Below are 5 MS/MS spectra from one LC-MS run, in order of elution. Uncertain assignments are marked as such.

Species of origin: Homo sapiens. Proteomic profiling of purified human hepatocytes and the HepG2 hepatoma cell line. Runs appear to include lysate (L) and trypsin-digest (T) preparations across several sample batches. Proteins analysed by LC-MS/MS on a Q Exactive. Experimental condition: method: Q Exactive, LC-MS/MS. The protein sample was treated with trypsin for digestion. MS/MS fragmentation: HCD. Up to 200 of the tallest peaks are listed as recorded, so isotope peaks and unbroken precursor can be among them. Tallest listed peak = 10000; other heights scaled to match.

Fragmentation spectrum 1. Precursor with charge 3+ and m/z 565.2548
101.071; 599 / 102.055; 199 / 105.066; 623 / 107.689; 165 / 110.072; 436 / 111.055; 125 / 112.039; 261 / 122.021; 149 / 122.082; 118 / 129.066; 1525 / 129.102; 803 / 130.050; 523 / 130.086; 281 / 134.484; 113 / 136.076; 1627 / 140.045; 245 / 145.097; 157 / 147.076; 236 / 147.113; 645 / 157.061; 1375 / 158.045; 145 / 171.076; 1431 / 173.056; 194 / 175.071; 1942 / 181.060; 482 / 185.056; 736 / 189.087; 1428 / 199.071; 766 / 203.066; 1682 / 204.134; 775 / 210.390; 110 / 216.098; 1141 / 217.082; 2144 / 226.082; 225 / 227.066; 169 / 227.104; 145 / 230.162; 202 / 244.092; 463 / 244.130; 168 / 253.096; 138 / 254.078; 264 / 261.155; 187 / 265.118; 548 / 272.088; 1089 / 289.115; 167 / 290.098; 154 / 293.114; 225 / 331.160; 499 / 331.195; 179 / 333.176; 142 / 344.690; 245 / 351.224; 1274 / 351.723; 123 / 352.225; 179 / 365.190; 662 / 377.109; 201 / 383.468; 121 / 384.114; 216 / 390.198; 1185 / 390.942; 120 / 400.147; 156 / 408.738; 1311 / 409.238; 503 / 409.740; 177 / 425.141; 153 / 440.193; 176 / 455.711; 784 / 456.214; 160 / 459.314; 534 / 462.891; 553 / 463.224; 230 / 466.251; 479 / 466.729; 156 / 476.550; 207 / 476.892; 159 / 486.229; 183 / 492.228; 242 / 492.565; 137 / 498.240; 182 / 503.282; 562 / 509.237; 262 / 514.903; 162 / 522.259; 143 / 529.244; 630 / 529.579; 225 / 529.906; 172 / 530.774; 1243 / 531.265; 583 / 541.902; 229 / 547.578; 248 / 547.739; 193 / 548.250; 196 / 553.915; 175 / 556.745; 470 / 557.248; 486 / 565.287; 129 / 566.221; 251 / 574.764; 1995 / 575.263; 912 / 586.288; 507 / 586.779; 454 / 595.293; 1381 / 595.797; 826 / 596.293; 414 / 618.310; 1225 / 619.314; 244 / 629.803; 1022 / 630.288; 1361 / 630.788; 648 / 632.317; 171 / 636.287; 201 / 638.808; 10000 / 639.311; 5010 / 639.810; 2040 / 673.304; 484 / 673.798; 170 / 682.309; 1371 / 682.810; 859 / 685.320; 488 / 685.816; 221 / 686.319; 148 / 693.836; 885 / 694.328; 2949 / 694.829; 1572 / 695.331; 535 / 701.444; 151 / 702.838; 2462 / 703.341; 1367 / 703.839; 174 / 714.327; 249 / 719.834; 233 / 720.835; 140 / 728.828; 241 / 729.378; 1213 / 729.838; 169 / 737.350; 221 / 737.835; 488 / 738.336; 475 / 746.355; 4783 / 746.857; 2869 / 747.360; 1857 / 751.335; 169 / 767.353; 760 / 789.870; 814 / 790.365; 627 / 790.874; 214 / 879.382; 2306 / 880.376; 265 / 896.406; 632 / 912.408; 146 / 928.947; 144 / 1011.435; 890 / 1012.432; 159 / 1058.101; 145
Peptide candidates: {"N[Deamidated]SSQSEEDDIERRK": 0.90}
Share of listed intensity explained: 59%
Organism: Homo sapiens
Marked peaks: 147.113 = y1, 459.314 = y3, 230.162 = y3^2, 701.444 = y5, 351.224 = y5^2, 408.738 = y6^2, 466.251 = y7^2, 530.774 = y8^2, 595.293 = y9^2, 638.808 = y10^2, 702.838 = y11^2, 746.355 = y12^2, 789.870 = y13^2, 203.066 = b2, 290.098 = b3, 129.102 = y1-H2O, 130.086 = y1-NH3, 522.259 = y8-NH3^2, 586.288 = y9-H2O^2, 586.779 = y9-NH3^2, 629.803 = y10-H2O^2, 693.836 = y11-H2O^2, 694.328 = y11-NH3^2, 737.350 = y12-H2O^2, 737.835 = y12-NH3^2, 185.056 = b2-H2O, 272.088 = b3-H2O, 400.147 = b4-H2O, 175.071 = a2, 189.087 = SE-CO internal, 199.071 = SE-H2O internal, 216.098 = SQ internal, 217.082 = SE internal, 101.071 = immonium Q, 102.055 = immonium E, 351.723 = y5^2 isotope, 409.238 = y6^2 isotope, 409.740 = y6^2 2nd isotope, 595.797 = y9^2 isotope, 596.293 = y9^2 2nd isotope, 639.311 = y10^2 isotope, 639.810 = y10^2 2nd isotope, 694.829 = y11-NH3^2 isotope, 695.331 = y11-NH3^2 2nd isotope, 703.341 = y11^2 isotope, 703.839 = y11^2 2nd isotope, 738.336 = y12-NH3^2 isotope, 746.857 = y12^2 isotope, 747.360 = y12^2 2nd isotope, 790.365 = y13^2 isotope, 790.874 = y13^2 2nd isotope

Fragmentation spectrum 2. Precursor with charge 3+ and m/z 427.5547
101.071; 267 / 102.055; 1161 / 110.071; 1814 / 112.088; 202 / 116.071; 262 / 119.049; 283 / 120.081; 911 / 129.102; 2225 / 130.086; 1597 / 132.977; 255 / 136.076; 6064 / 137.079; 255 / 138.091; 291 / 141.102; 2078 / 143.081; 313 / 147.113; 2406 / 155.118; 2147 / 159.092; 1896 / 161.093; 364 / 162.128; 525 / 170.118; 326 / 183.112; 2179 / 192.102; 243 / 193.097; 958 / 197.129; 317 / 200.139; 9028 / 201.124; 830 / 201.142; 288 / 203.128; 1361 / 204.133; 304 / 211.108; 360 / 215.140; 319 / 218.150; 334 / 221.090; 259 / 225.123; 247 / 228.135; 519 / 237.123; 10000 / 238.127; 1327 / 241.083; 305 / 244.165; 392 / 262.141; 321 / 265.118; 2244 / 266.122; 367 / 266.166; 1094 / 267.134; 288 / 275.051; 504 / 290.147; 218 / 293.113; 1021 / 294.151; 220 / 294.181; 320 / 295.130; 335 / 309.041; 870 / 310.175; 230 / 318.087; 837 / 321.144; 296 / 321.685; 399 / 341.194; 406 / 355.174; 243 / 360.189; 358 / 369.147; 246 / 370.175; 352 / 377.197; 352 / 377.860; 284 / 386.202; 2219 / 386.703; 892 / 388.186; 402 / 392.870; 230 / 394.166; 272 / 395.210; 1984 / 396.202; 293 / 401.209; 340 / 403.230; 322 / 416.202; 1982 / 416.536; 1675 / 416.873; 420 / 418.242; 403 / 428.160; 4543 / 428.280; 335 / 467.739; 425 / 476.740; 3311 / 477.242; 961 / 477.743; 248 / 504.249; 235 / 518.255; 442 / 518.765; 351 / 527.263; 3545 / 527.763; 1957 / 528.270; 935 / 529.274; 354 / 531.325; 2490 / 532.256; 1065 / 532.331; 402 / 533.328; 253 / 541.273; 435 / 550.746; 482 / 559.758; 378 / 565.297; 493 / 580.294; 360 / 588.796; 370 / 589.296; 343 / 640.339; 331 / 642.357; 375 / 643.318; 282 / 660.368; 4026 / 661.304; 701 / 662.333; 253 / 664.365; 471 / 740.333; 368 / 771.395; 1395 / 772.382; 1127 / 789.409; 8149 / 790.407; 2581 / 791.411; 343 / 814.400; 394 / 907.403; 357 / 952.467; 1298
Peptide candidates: {"NITYEELRN[Deamidated]K": 0.99}
Share of listed intensity explained: 64%
Organism: Homo sapiens
Marked peaks: 147.113 = y1, 262.141 = y2, 418.242 = y3, 531.325 = y4, 266.166 = y4^2, 660.368 = y5, 789.409 = y6, 395.210 = y6^2, 952.467 = y7, 476.740 = y7^2, 527.263 = y8^2, 228.135 = b2, 129.102 = y1-H2O, 130.086 = y1-NH3, 642.357 = y5-H2O, 321.685 = y5-H2O^2, 771.395 = y6-H2O, 772.382 = y6-NH3, 386.202 = y6-H2O^2, 467.739 = y7-H2O^2, 518.255 = y8-H2O^2, 211.108 = b2-NH3, 200.139 = a2, 197.129 = IT-H2O internal, 215.140 = IT internal, 237.123 = TY-CO internal, 265.118 = TY internal, 293.113 = YE internal, 102.055 = immonium E, 112.088 = immonium R-NH3, 136.076 = immonium Y, 137.079 = immonium Y isotope, 201.142 = a2 isotope, 238.127 = TY-CO internal isotope, 266.122 = TY internal isotope, 386.703 = y6-H2O^2 isotope, 477.242 = y7^2 isotope, 477.743 = y7^2 2nd isotope, 527.763 = y8^2 isotope, 528.270 = y8^2 2nd isotope, 532.331 = y4 isotope, 790.407 = y6 isotope, 791.411 = y6 2nd isotope

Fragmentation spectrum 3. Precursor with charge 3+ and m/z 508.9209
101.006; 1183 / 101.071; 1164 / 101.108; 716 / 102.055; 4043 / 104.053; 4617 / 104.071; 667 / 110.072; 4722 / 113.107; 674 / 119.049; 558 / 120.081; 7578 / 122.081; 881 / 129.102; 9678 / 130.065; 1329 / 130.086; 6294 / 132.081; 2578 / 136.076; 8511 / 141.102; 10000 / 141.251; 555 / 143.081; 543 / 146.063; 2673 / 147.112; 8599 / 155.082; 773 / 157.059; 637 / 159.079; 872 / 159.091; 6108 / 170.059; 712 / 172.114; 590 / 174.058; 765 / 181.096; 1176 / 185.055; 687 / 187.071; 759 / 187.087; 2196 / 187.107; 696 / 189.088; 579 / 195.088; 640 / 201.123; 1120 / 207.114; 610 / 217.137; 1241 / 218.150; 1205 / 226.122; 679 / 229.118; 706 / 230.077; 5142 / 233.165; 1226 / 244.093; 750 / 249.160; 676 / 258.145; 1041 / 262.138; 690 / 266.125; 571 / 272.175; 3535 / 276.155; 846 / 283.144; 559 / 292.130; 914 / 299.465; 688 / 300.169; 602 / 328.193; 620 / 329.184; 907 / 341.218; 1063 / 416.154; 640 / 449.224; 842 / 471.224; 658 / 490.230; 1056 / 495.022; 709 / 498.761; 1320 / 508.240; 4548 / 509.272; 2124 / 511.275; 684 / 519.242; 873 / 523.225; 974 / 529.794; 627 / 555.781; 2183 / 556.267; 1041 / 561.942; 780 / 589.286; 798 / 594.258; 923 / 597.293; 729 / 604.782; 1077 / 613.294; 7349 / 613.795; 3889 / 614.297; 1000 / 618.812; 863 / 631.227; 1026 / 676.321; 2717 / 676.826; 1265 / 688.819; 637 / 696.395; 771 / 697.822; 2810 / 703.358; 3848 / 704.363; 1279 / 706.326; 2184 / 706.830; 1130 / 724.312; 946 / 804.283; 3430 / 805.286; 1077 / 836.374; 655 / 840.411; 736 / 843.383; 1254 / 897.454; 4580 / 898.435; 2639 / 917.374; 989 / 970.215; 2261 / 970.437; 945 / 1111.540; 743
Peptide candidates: {"LWN[Deamidated]NVGHALENEK": 0.80, "LWNN[Deamidated]VGHALENEK": 0.15}
Localization is not certain.
Organism: Homo sapiens
Marked peaks (best match): 147.112 = y1, 276.155 = y2, 519.242 = y4, 703.358 = y6, 840.411 = y7, 897.454 = y8, 449.224 = y8^2, 498.761 = y9^2, 555.781 = y10^2, 613.294 = y11^2, 706.326 = y12^2, 471.224 = y12^3, 300.169 = b2, 129.102 = y1-H2O, 130.086 = y1-NH3, 258.145 = y2-H2O, 187.087 = y3-NH3^2, 604.782 = y11-NH3^2, 697.822 = y12-NH3^2, 272.175 = a2, 266.125 = GHA internal, 416.154 = WN[Deamidated]N internal, 101.108 = immonium K, 102.055 = immonium E, 110.072 = immonium H, 159.091 = immonium W, 613.795 = y11^2 isotope, 614.297 = y11^2 2nd isotope, 704.363 = y6 isotope, 706.830 = y12^2 isotope

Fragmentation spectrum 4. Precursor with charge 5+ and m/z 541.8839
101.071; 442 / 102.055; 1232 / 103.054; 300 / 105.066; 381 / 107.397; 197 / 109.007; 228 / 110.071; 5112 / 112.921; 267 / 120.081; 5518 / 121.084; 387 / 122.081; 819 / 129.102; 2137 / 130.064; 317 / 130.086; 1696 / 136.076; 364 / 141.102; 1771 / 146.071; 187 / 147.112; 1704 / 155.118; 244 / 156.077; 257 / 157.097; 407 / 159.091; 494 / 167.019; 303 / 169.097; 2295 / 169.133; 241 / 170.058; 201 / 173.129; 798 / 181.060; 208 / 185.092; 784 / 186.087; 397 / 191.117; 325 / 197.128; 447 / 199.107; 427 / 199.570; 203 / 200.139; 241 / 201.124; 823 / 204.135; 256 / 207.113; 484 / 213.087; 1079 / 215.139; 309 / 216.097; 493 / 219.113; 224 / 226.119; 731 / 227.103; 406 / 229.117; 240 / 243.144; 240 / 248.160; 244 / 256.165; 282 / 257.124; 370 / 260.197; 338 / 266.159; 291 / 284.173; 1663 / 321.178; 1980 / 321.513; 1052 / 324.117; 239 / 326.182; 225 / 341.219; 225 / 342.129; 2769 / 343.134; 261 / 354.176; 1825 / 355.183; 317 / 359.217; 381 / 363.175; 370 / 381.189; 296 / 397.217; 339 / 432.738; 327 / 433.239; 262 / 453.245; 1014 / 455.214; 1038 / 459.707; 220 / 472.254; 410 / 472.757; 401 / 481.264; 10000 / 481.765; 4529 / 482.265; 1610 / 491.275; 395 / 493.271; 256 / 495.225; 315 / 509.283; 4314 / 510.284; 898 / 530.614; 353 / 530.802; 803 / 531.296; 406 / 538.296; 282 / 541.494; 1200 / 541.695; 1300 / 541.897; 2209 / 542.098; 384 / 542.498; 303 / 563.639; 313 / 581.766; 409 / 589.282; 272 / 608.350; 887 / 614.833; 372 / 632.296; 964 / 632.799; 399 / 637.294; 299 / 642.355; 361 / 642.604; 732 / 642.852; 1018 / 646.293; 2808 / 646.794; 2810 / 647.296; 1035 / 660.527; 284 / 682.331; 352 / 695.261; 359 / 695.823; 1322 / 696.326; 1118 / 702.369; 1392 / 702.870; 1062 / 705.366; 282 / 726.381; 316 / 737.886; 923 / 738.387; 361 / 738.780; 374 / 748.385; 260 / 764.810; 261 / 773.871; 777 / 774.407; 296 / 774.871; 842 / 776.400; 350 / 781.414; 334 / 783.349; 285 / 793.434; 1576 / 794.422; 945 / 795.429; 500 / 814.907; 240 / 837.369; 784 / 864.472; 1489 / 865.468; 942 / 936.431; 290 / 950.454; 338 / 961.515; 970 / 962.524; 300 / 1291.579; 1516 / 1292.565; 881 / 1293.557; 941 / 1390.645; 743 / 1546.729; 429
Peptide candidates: {"DPEIQEALHEEVVGVVPAGQVPQHK": 0.99}
Share of listed intensity explained: 66%
Organism: Homo sapiens
Marked peaks: 147.112 = y1, 284.173 = y2, 509.283 = y4, 608.350 = y5, 793.434 = y7, 397.217 = y7^2, 864.472 = y8, 432.738 = y8^2, 961.515 = y9, 481.264 = y9^2, 321.178 = y9^3, 530.802 = y10^2, 213.087 = b2, 342.129 = b3, 455.214 = b4, 783.349 = b7, 581.766 = b10^2, 1291.579 = b11, 646.293 = b11^2, 1390.645 = b12, 695.823 = b12^2, 1546.729 = b14, 773.871 = b14^2, 129.102 = y1-H2O, 130.086 = y1-NH3, 266.159 = y2-H2O, 491.275 = y4-H2O, 776.400 = y7-NH3, 324.117 = b3-H2O, 637.294 = b11-H2O^2, 185.092 = a2, 141.102 = PA-CO internal, 157.097 = VG internal, 169.097 = PA internal, 169.133 = VP-CO internal, 186.087 = GQ internal, 197.128 = VP internal, 199.107 = PE-CO internal, 201.124 = EV-CO internal, 226.119 = PQ internal, 227.103 = PE internal, 229.117 = EV internal, 256.165 = VVG internal, 257.124 = AGQ internal, 354.176 = PAGQ internal, 363.175 = PQH internal, 453.245 = QVPQ internal, 101.071 = immonium Q, 102.055 = immonium E, 110.071 = immonium H, 321.513 = y9^3 isotope, 343.134 = b3 isotope, 355.183 = PAGQ internal isotope, 433.239 = y8^2 isotope, 481.765 = y9^2 isotope, 482.265 = y9^2 2nd isotope, 510.284 = y4 isotope, 646.794 = b11^2 isotope, 647.296 = b11^2 2nd isotope, 696.326 = b12^2 isotope, 865.468 = y8 isotope, 962.524 = y9 isotope

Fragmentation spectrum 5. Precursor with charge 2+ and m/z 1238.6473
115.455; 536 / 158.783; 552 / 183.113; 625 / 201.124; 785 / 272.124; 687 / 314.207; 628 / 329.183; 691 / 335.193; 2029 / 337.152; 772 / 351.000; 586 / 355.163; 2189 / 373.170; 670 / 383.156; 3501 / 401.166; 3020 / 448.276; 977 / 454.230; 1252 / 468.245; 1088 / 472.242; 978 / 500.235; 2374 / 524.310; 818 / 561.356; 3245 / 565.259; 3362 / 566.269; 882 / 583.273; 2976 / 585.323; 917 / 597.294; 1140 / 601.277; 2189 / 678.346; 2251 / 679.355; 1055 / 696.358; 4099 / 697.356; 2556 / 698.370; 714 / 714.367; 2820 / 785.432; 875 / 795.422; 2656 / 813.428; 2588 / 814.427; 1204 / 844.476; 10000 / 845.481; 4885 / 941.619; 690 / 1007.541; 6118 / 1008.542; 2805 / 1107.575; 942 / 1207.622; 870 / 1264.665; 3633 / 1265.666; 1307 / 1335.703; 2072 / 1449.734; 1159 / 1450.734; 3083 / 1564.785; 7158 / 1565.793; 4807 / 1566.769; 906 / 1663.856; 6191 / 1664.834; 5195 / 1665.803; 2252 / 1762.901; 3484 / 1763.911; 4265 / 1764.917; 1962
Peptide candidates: {"EVGDVTIVVNN[Deamidated]AGTVYPADLLSTK": 0.85, "EVGDVTIVVN[Deamidated]NAGTVYPADLLSTK": 0.10}
Localization is not certain.
Share of listed intensity explained: 76%
Organism: Homo sapiens
Marked peaks (best match): 335.193 = y3, 448.276 = y4, 561.356 = y5, 844.476 = y8, 1007.541 = y9, 1264.665 = y12, 1335.703 = y13, 1450.734 = y14, 1564.785 = y15, 1663.856 = y16, 1762.901 = y17, 401.166 = b4, 500.235 = b5, 601.277 = b6, 714.367 = b7, 813.428 = b8, 383.156 = b4-H2O, 583.273 = b6-H2O, 696.358 = b7-H2O, 795.422 = b8-H2O, 201.124 = a2, 373.170 = a4, 472.242 = a5, 272.124 = VGD internal, 314.207 = VTI internal, 329.183 = AGTV internal, 697.356 = b7-H2O isotope, 814.427 = b8 isotope, 845.481 = y8 isotope, 1008.542 = y9 isotope, 1265.666 = y12 isotope, 1565.793 = y15 isotope, 1763.911 = y17 isotope, 1764.917 = y17 2nd isotope